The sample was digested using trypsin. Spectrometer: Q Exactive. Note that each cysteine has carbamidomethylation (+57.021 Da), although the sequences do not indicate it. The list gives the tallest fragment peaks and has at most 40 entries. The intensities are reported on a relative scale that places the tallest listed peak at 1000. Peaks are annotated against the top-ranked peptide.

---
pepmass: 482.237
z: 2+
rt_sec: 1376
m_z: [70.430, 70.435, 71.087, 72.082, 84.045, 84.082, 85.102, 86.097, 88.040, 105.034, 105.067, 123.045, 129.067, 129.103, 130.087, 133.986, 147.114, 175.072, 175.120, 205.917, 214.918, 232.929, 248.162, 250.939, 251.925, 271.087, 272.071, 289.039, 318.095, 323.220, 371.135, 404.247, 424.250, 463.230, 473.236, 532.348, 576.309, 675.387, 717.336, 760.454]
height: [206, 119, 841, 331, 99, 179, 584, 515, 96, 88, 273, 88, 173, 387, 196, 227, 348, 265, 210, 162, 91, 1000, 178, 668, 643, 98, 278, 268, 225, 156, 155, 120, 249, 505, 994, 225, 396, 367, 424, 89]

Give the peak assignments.
72.082 [imm. V], 84.045 [imm. Q-NH3], 86.097 [imm. L/I], 175.120 [y1], 271.087 [b2-H2O], 272.071 [b2-NH3], 371.135 [b3-NH3], 463.230 [y4], 473.236 [p-H2O++], 576.309 [y5], 675.387 [y6]

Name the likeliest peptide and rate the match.
QCVISNSR
Posterior probability: 0.99

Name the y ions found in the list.
y1, y4, y5 and y6.